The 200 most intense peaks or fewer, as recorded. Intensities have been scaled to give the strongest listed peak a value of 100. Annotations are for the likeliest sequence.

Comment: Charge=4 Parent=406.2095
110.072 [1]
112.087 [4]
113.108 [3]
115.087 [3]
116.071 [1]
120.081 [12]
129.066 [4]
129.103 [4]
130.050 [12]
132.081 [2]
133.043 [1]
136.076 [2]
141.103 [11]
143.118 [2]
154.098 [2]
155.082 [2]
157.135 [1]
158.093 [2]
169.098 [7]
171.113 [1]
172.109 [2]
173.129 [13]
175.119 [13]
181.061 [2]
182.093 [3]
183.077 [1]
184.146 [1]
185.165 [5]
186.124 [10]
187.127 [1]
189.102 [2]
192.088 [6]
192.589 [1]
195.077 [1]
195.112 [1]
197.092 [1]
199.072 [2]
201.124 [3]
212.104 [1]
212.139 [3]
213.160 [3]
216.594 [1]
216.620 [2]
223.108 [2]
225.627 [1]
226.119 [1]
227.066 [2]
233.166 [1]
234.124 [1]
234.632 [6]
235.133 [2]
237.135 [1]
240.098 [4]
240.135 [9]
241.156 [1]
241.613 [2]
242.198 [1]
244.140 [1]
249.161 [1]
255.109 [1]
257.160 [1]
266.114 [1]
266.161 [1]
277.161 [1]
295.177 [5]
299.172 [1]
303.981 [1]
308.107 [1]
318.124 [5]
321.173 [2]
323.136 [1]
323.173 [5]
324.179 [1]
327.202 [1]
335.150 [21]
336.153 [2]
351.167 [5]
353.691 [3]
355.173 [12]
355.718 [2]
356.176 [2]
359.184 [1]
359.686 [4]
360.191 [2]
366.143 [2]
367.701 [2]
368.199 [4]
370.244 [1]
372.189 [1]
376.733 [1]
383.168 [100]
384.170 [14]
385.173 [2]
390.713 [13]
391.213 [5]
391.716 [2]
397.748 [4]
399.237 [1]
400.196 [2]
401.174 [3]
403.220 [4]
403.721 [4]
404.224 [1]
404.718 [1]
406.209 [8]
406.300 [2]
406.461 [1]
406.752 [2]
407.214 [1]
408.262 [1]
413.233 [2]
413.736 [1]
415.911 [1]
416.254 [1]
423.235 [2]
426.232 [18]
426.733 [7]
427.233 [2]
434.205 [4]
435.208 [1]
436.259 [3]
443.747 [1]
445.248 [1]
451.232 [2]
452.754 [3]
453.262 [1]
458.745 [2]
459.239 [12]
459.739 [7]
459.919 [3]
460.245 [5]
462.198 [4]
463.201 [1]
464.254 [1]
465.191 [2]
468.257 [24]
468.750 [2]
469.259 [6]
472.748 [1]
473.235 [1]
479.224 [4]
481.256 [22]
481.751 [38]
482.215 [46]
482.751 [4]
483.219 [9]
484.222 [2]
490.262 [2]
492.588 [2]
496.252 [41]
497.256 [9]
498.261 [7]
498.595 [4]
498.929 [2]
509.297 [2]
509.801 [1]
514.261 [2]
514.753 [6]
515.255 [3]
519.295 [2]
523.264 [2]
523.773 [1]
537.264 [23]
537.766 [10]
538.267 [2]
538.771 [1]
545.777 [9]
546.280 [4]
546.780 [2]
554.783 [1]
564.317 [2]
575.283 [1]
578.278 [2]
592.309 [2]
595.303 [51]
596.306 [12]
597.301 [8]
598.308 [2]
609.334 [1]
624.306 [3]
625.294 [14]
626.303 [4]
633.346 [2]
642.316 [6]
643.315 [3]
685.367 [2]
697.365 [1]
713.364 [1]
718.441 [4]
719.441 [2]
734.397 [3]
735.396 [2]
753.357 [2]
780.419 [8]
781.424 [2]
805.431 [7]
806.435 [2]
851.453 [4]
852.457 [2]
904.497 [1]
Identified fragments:
| m/z | ion |
|---|---|
| 112.087 | immonium R-NH3 |
| 120.081 | immonium F |
| 133.043 | immonium C(cam) |
| 158.093 | y1-NH3 |
| 175.119 | y1 |
| 192.088 | b3-H2O 2+ |
| 192.589 | b3-H2O 2+ isotope |
| 227.066 | b2-H2O |
| 241.613 | y3 2+ |
| 257.160 | int AK[+57.0215] |
| 308.107 | int FC[+57.0215] |
| 318.124 | y2-NH3 |
| 335.150 | y2 |
| 336.153 | y2 isotope |
| 370.244 | int AK[+57.0215]L |
| 383.168 | b3-H2O |
| 384.170 | b3-H2O isotope |
| 385.173 | b3-H2O 2nd isotope |
| 390.713 | y5 2+ |
| 391.213 | y5 2+ isotope |
| 391.716 | y5 2+ 2nd isotope |
| 399.237 | int RLE |
| 401.174 | b3 |
| 406.209 | p 4+ |
| 406.461 | p 4+ isotope |
| 426.232 | y6 2+ |
| 426.733 | y6 2+ isotope |
| 427.233 | y6 2+ 2nd isotope |
| 459.919 | y10 3+ |
| 465.191 | y3-NH3 |
| 481.751 | y7-NH3 2+ |
| 482.215 | y3 |
| 483.219 | y3 isotope |
| 484.222 | y3 2nd isotope |
| 490.262 | y7 2+ |
| 496.252 | b4-H2O |
| 497.256 | b4-H2O isotope |
| 514.261 | b4 |
| 545.777 | y8-H2O 2+ |
| 546.280 | y8-H2O 2+ isotope |
| 546.780 | y8-H2O 2+ 2nd isotope |
| 554.783 | y8 2+ |
| 578.278 | y4-NH3 |
| 595.303 | y4 |
| 596.306 | y4 isotope |
| 625.294 | b5-H2O |
| 626.303 | b5-H2O isotope |
| 753.357 | b6-H2O |
| 780.419 | y5 |
| 781.424 | y5 isotope |
| 851.453 | y6 |
| 852.457 | y6 isotope |
Assignment: EDRLEQAK[+57.0215]LFC[+57.0215]R (very likely, 90%)
Modified residues: carbamidomethylation on K8 and carbamidomethylation on C11
Formula: C68H112N22O22S
Error: +2.9 ppm
Bonds covered: 10 of 11
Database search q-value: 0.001
Source protein: Stimulator of interferon genes protein (STING1, Q86WV6)
Location: 282-293
Taxon: Homo sapiens
Neutral mass: 1620.809 Da
Order not shown by the fragments: E1-D2

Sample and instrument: Taxon: Homo sapiens. Proteins were proteolysed with trypsin. Instrument and fragmentation method: Q Exactive, HCD.